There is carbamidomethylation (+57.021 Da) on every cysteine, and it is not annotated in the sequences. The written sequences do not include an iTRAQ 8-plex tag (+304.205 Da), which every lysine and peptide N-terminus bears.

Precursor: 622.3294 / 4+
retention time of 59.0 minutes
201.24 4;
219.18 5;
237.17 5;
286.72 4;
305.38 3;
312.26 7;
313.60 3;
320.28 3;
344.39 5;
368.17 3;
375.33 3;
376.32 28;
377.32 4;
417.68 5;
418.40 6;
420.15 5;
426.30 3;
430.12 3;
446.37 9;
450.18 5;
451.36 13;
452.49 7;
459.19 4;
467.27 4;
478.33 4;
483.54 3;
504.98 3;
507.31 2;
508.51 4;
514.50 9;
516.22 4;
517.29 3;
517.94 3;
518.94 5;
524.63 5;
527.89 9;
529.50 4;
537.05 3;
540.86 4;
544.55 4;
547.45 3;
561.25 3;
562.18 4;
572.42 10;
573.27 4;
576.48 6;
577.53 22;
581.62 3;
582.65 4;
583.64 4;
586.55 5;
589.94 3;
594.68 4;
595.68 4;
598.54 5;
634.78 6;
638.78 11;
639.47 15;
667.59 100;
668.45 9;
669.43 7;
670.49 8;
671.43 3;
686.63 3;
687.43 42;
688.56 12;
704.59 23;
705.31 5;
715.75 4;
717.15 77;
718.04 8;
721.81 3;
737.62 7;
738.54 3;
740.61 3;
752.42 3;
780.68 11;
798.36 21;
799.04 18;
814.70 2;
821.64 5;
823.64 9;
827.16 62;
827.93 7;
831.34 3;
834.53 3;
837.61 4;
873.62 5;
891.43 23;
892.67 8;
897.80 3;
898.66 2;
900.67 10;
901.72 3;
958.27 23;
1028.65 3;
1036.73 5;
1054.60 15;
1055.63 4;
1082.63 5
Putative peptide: APVDFGYVGIDSILEQM[Oxidation]RR [firm, 99%]
PTMs: oxidation on M17
Calculated monoisotopic mass: 2485.2942 Da
Share of listed intensity explained: 57%
Backbone bonds with an ion: 9 of 18
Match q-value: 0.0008
Order not fixed by the main ion series: P2-V3, I10-Q16, M17-R19
Fragment assignments: 478.33 [y3], 638.78 [y10(2+)], 667.59 [y11(2+)], 717.15 [y12(2+)], 798.36 [y13(2+)], 827.16 [y14(2+)], 900.67 [y15(2+)], 958.27 [y16(2+)], 704.59 [y18(3+)], 376.32 [b1], 572.42 [b3], 687.43 [b4], 834.53 [b5], 891.43 [b6], 446.37 [b6(2+)], 1054.60 [b7], 527.89 [b7(2+)], 577.53 [b8(2+)], 377.32 [b1 iso1], 573.27 [b3 iso1], 688.56 [b4 iso1], 1055.63 [b7 iso1]

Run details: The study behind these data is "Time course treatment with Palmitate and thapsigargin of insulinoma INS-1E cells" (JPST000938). Organism: Rattus rattus. Sample details: material: INS-1E insulinoma cells; strain: INS-1E. Protease for the digest: trypsin. The instrument was LTQ Orbitrap Velos, and the fragmentation method was CID. Expect fragment mass errors of up to 0.5 m/z.